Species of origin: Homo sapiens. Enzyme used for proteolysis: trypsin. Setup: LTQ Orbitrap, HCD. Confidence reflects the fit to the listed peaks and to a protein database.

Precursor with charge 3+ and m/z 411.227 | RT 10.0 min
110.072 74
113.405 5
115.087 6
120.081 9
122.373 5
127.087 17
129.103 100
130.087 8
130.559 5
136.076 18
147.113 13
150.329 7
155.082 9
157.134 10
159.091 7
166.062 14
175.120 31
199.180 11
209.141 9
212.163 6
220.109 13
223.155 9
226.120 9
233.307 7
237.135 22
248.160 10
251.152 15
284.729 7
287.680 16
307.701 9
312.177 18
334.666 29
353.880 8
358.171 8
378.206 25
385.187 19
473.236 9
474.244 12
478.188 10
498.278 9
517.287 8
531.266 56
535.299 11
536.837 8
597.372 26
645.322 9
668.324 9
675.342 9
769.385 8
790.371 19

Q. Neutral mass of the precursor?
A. The neutral mass is 1230.659 Da, from (m/z − 1.00728) × 3.

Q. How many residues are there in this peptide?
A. 12 residues long.

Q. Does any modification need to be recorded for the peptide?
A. No, nothing to report.

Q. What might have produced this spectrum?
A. VHLLTHGGGQGR [99%]

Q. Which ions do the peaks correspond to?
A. 175.12 y1; 474.24 y5; 531.27 y6; 668.32 y7; 334.67 y7++; 385.19 y8++; 498.28 y10++; 378.21 y11+++; 237.14 b2; 209.14 a2; 110.07 imm H